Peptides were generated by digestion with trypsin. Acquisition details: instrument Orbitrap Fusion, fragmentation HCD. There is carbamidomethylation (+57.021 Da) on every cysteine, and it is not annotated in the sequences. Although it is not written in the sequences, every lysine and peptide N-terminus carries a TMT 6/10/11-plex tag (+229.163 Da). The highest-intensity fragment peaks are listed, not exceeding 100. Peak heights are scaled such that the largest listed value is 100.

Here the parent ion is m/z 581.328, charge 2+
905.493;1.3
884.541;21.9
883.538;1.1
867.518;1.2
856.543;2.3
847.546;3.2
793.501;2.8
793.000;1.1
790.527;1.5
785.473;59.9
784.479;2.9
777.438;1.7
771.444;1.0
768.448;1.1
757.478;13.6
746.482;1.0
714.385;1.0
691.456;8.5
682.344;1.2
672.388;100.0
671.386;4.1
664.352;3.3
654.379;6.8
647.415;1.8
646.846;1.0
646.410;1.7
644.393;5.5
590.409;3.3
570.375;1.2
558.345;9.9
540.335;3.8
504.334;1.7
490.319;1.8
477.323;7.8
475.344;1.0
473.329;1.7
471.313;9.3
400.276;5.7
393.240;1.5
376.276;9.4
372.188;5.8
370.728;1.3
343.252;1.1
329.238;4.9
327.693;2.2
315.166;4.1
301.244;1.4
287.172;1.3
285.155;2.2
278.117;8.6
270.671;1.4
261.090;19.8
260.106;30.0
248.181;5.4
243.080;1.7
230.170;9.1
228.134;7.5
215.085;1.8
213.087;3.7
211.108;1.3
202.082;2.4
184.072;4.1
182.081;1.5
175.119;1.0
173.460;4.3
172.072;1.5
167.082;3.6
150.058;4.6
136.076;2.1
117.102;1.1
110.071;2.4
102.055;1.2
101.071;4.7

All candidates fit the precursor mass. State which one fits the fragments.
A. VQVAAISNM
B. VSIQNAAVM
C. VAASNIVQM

VAASNIVQM, option C. b and y ions matched: 2 for A, 3 for B and 9 for C.

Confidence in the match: confident, 99%
Labelled peaks: 101.07: imm Q, 150.06: y1, 184.07: internal-SN-H2O, 202.08: internal-SN, 228.13: internal-NI, 230.17: cleaved tag, 260.11: y2-H2O, 261.09: y2-NH3, 278.12: y2, 301.24: a1, 315.17: internal-SNI, 329.24: b1, 400.28: b2, 471.31: b3, 540.34: b4-H2O, 558.35: b4, 644.39: a5, 654.38: b5-H2O, 672.39: b5, 757.48: a6, 768.45: b6-NH3, 785.47: b6, 856.54: a7, 867.52: b7-NH3, 884.54: b7